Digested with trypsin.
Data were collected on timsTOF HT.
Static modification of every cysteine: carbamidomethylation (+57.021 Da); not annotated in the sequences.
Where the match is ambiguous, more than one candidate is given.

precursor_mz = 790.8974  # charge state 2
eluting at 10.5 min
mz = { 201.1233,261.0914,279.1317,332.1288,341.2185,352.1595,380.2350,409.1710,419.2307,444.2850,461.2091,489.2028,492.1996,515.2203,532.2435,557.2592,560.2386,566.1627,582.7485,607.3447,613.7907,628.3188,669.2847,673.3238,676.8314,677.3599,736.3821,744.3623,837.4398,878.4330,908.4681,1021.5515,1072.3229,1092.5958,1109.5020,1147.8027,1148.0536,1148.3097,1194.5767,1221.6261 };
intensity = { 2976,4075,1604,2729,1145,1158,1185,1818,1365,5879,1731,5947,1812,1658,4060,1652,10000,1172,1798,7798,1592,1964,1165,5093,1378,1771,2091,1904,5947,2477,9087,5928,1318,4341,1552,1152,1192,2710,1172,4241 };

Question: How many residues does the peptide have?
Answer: 14 residues.

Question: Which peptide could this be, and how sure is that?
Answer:
#1 N[+0.9840]LMEALATEYPTVK	98%

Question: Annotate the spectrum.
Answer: 201.1233 a2, 261.0914 int ME, 332.1288 int MEA, 444.2850 y4, 461.2091 a4, 489.2028 b4, 532.2435 a5, 560.2386 b5, 607.3447 y5, 673.3238 b6, 676.8314 y12²⁺, 736.3821 y6, 744.3623 b7, 837.4398 y7, 908.4681 y8, 1021.5515 y9, 1092.5958 y10, 1221.6261 y11

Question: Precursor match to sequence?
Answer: m/z (calc) = 790.8975; error = -0.1 ppm.